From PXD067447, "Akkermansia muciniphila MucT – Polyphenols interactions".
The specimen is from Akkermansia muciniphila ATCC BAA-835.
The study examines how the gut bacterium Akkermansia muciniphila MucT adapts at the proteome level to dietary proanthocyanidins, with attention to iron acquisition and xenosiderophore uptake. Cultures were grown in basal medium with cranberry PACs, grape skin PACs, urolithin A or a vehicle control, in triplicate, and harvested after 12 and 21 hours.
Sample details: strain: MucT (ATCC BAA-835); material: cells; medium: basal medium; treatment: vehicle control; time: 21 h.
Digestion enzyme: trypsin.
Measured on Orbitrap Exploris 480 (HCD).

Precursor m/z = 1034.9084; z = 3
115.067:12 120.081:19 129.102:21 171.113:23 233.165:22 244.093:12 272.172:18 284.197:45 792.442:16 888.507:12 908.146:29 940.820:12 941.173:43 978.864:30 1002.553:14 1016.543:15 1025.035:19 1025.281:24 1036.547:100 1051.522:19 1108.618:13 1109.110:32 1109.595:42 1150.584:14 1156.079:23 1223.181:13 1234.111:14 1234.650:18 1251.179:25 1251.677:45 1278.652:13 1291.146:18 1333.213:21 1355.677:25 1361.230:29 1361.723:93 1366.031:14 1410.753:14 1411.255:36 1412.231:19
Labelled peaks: 171.113 -> b2, 284.197 -> b3, 888.507 -> y8, 1108.618 -> y21 2+, 1109.110 -> y21 2+ iso1
Candidate: VAIVGYGNIGKYAVDALRAAPDMELAGIVR
Confidence: 60%